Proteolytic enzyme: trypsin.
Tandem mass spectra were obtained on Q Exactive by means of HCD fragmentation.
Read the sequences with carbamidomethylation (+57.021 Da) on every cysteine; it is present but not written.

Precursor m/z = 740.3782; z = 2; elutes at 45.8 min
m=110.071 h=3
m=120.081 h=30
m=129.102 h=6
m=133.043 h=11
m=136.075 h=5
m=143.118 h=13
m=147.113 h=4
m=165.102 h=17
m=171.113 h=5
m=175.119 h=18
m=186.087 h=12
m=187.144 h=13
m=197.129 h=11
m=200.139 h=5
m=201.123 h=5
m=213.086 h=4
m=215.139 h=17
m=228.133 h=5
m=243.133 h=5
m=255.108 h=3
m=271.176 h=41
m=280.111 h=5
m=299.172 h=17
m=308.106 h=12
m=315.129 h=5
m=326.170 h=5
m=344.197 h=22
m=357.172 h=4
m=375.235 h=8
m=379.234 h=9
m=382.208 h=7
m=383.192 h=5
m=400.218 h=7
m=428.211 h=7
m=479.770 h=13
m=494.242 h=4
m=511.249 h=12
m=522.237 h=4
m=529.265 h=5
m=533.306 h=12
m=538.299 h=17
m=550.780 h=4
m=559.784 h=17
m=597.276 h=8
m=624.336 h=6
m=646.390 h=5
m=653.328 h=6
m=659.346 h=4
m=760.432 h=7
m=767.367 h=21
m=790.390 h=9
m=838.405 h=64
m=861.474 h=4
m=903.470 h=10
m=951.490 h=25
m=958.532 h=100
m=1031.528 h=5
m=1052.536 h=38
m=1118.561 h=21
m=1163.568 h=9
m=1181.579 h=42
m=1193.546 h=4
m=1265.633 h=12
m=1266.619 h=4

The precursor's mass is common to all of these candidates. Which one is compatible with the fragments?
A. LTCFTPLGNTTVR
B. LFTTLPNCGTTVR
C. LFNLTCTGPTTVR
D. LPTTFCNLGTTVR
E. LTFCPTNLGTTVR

E, sequence LTFCPTNLGTTVR.

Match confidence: 90%
Identified fragments: {"y9": 958.532, "imm(F)": 120.081, "b3-H2O": 344.197, "y10": 1118.561, "y1": 175.119, "b2": 215.139, "y10++": 559.784, "y9++": 479.770, "a2": 187.144, "y5": 533.306, "y11": 1265.633, "b2-H2O": 197.129, "imm(C(cam))": 133.043, "y3": 375.235, "y7": 760.432, "y6": 646.390, "y8": 861.474, "a4": 494.242, "y10-H2O++": 550.780, "b4": 522.237}